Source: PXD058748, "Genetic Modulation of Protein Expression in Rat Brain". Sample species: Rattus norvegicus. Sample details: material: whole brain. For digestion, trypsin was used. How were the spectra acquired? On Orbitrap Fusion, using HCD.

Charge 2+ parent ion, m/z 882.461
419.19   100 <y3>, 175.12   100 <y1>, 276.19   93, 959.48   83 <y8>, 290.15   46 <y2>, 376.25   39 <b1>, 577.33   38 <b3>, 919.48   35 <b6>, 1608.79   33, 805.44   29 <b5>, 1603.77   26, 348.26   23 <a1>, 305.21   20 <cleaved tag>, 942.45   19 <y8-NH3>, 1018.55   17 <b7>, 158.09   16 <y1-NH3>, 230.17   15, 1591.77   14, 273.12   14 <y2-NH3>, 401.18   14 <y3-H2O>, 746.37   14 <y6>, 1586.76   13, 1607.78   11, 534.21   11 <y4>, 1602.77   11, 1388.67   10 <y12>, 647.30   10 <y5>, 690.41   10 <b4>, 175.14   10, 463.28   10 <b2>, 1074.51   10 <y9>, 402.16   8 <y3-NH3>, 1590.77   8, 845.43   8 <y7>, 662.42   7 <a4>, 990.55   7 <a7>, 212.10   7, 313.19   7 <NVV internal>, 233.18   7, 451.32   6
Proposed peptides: {"[TMTpro]-ASNIDNVVLDEDR": 0.99}
Chemical formula: C67[13C]7H123N19[15N]2O28 | Monoisotopic mass: 1762.9022 Da | From protein: Transcription elongation factor SPT5 (Supt5h, A0A8I5ZR84) | Location: 106-118 | Measured neutral mass: 1762.907 Da